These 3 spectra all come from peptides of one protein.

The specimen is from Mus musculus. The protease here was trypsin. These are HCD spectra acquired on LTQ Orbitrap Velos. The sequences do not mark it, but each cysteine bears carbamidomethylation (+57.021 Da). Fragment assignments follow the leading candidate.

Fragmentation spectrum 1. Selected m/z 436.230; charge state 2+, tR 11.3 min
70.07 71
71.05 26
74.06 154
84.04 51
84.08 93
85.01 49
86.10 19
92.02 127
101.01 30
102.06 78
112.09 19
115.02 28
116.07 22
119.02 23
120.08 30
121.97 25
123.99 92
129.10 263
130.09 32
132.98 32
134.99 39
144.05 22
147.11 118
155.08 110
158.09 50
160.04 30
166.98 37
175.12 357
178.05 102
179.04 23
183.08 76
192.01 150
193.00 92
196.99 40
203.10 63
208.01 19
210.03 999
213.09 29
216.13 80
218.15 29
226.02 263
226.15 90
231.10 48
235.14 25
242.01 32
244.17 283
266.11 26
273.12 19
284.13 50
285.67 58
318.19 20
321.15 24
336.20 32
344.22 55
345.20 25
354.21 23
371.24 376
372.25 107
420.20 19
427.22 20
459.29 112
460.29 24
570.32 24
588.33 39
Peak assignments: y1 (147.11) | y2 (244.17) | y4 (459.29) | y5 (588.33) | y6^2 (345.20) | b2 (183.08) | b3 (284.13) | y1-H2O (129.10) | y1-NH3 (130.09) | y2-H2O (226.15) | y5-H2O (570.32) | y6-H2O^2 (336.20) | b3-H2O (266.11) | a1 (84.04) | a2 (155.08) | precursor-H2O^2 (427.22) | imm(P) (70.07) | imm(T) (74.06) | imm(K-NH3) (84.08) | imm(E) (102.06)
Likeliest peptide: [-17.0265]-QATESKPK [99%]

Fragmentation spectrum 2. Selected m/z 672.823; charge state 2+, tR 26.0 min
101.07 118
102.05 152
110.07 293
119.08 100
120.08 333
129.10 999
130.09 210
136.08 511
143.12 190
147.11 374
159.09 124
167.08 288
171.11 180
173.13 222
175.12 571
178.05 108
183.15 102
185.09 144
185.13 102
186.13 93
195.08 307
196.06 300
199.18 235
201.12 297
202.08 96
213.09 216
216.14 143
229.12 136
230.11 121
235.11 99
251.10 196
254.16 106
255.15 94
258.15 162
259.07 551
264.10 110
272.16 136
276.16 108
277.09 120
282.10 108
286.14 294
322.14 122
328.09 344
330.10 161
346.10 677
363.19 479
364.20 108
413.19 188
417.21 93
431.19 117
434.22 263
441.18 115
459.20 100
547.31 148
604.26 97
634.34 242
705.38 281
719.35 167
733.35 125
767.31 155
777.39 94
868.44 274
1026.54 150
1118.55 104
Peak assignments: y1 (147.11) | y2 (276.16) | y3 (363.19) | y4 (434.22) | y5 (547.31) | y6 (634.34) | y7 (705.38) | y8 (868.44) | b2 (277.09) | y1-H2O (129.10) | y1-NH3 (130.09) | y2-H2O (258.15) | b2-CH4SO (213.09) | b2-H2O (259.07) | b3-H2O (346.10) | a1 (102.05) | int(YAS) (322.14) | imm(Y) (136.08)
Likeliest peptide: EM[+15.9949]SLYASLASEK [99%]

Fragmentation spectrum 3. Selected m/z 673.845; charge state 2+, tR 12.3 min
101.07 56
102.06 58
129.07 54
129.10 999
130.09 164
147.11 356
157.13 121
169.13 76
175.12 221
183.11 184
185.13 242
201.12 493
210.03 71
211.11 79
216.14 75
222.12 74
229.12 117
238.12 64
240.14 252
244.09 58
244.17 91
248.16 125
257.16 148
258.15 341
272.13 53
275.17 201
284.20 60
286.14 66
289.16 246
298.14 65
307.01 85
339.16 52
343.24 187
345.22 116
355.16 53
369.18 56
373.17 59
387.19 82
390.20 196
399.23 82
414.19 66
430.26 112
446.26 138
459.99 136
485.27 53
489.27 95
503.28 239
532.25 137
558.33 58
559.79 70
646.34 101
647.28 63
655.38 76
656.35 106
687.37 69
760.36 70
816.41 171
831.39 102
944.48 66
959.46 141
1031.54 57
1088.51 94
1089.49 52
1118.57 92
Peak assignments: y1 (147.11) | y3 (343.24) | y4 (430.26) | y5 (558.33) | y6 (687.37) | y7 (816.41) | y9 (1031.54) | y10 (1118.57) | y10^2 (559.79) | b2 (229.12) | y1-H2O (129.10) | y1-NH3 (130.09) | b2-H2O (211.11) | b3-H2O (298.14) | a1 (102.06) | a2 (201.12) | int(KEE-H2O) (369.18) | int(KEE) (387.19) | imm(Q) (101.07)
Likeliest peptide: EVSSKEEQSPVK [99%]

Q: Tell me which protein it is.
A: Microtubule-associated protein 1B (Map1b, P14873).